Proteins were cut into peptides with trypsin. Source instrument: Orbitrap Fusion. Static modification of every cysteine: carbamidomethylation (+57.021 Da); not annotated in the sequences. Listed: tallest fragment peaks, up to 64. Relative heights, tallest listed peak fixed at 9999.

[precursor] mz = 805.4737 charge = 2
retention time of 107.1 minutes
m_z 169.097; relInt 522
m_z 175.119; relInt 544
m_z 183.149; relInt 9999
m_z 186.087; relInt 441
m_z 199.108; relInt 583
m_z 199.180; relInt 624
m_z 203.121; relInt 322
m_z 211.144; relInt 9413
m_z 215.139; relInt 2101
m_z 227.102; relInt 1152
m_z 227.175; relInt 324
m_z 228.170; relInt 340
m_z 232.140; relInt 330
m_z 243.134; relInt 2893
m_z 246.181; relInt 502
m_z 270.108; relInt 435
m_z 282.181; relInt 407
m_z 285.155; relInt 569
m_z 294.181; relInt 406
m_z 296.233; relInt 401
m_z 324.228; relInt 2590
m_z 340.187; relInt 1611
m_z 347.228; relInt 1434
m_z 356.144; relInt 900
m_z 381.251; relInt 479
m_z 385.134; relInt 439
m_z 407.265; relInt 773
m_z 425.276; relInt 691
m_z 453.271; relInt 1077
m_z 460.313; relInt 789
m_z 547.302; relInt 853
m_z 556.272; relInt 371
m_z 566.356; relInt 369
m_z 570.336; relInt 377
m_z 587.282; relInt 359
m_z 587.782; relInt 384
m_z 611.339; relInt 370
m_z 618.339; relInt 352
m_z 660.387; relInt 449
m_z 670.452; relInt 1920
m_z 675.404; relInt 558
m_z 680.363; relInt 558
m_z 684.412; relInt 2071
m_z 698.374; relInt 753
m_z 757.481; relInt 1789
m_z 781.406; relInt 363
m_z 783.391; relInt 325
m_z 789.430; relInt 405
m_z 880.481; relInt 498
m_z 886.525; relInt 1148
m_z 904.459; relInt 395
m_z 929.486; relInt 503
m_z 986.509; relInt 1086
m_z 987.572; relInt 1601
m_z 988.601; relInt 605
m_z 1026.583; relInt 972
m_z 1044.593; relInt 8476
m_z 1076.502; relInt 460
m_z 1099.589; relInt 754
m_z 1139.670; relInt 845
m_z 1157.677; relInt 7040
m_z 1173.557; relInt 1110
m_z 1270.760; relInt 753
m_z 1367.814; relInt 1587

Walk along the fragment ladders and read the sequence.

In neutral form, the 2+ precursor at m/z 805.4737 has a mass of 1608.933 Da.

From the C-terminus, the y series, with water plus one proton (19.018) as its origin:
y2 246.181: +227.163 = a gap consistent with K + V
y3 347.228: +101.047 = T
y4 460.313: +113.085 = L/I
y6 670.452: +210.139 = a gap consistent with L/I + P
y7 757.481: +87.029 = S
y8 886.525: +129.044 = E
y9 987.572: +101.047 = T
y10 1044.593: +57.021 = G
y11 1157.677: +113.084 = L/I
y12 1270.760: +113.083 = L/I
y13 1367.814: +97.054 = P
Last y ion to whole peptide (MH+): 242.13 = a gap consistent with E + L/I, or K + N

b ions, from the N-terminus, starting at a proton (1.007):
b2 243.134: +242.127 = a gap consistent with E + L/I, or K + N
b3 340.187: +97.053 = P
b4 453.271: +113.084 = L/I
b5 566.356: +113.085 = L/I

From these steps alone: [gap 242.127]PLLGTES[gap 210.139]LT[gap 227.163]. L is written for L/I.

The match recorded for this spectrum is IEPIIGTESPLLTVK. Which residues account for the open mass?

Gap 242.127 -> IE (242.127)
Gap 210.139 -> PL (210.137)
Gap 227.163 -> VK (227.163)
Peptide mass: 1608.934 Da (calculated).

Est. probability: 0.99
Annotation: 183.149 internal PI-CO | 199.108 internal EP-CO | 199.180 internal II-CO | 211.144 internal PI | 215.139 a_2+ | 227.102 internal EP | 227.175 internal II | 228.170 y_2-H2O+ | 243.134 b_2+ | 246.181 y_2+ | 324.228 internal PII | 340.187 b_3+ | 347.228 y_3+ | 381.251 internal PIIG | 425.276 a_4+ | 453.271 b_4+ | 460.313 y_4+ | 566.356 b_5+ | 570.336 y_11-H2O++ | 611.339 internal PIIGTE | 670.452 y_6+ | 675.404 y_13-H2O++ | 684.412 y_13++ | 757.481 y_7+ | 886.525 y_8+ | 987.572 y_9+ | 1026.583 y_10-H2O+ | 1044.593 y_10+ | 1139.670 y_11-H2O+ | 1157.677 y_11+ | 1270.760 y_12+ | 1367.814 y_13+